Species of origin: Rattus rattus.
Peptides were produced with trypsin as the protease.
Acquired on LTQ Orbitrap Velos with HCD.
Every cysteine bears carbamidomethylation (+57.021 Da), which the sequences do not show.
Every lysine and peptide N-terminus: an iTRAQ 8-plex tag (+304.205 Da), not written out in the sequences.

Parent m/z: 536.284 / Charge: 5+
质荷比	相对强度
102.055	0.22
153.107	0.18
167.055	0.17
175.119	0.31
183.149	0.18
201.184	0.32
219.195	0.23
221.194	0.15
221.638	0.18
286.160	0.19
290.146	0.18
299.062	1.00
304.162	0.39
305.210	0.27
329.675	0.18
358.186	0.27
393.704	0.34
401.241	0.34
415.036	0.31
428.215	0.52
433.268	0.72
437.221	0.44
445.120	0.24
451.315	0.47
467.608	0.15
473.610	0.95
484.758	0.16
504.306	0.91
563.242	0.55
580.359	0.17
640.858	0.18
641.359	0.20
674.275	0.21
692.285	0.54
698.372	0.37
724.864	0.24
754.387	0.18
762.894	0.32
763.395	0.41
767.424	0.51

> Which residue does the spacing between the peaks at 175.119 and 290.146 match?
Difference 115.027, in line with aspartate (D) (residue mass 115.027).

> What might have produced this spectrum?
HESGASIKIDEPLEGSEDR (99%)

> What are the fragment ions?
175.119 (y(1)), 290.146 (y(2)), 563.242 (y(5)), 692.285 (y(6)), 221.638 (b(1) 2+), 286.160 (b(2) 2+), 329.675 (b(3) 2+), 358.186 (b(4) 2+), 393.704 (b(5) 2+), 437.221 (b(6) 2+), 473.610 (b(8) 3+), 674.275 (y(6)-H2O), 428.215 (b(6)-H2O 2+), 484.758 (b(7)-H2O 2+), 102.055 (imm(E)), 305.210 (whole tag)